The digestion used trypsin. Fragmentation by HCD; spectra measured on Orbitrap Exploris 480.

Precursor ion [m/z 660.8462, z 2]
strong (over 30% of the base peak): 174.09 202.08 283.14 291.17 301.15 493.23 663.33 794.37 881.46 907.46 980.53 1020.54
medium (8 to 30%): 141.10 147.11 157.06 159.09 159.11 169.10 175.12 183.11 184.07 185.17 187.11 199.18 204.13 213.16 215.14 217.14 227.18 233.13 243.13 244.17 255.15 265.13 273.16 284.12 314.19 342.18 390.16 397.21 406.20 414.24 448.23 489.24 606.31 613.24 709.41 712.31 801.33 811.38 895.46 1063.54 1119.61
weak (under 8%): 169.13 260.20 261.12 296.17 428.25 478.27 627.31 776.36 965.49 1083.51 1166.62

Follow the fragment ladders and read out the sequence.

The neutral mass of the precursor (m/z 660.8462, 2+) is 1319.678 Da.

y series (read from the C-terminus; start 19.018, water plus a proton):
y1 147.11: +128.09 = K
y2 204.13: +57.02 = G
y3 291.17: +87.04 = S
y4 406.20: +115.03 = D
y5 493.23: +87.03 = S
y6 606.31: +113.08 = L/I
y7 663.33: +57.02 = G
y8 794.37: +131.04 = M
y9 907.46: +113.09 = L/I
y10 1020.54: +113.08 = L/I
y11 1119.61: +99.07 = V
Step from the final y ion to the whole peptide (MH+): 201.08 = a gap that could be N + S

b series, read from the N-terminus, beginning at a proton (1.007):
b2 202.08: +201.07 = a gap that could be N + S
b3 301.15: +99.07 = V
b4 414.24: +113.09 = L/I

These singly charged ions give only part of the sequence: <gap 201.07>VLLMGLSDSGK. L is written for L/I.

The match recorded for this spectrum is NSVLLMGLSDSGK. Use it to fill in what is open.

The gap of 201.07 is NS, calculated 201.075.
Its calculated mass is 1319.676 Da, and the precursor gives 1319.678.

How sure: secure, 99%
Fragment ions: {"y1": 147.11, "a2": 174.09, "b2-18": 184.07, "internal-VL-28": 185.17, "y2-17": 187.11, "internal-LL-28": 199.18, "b2": 202.08, "y2": 204.13, "internal-VL": 213.16, "internal-LL": 227.18, "a3": 273.16, "b3-18": 283.14, "y3": 291.17, "b3": 301.15, "b4-17": 397.21, "y4": 406.20, "b4": 414.24, "y5": 493.23, "y6": 606.31, "y7": 663.33, "y8-18": 776.36, "y8": 794.37, "y9": 907.46, "y10": 1020.54, "y11": 1119.61}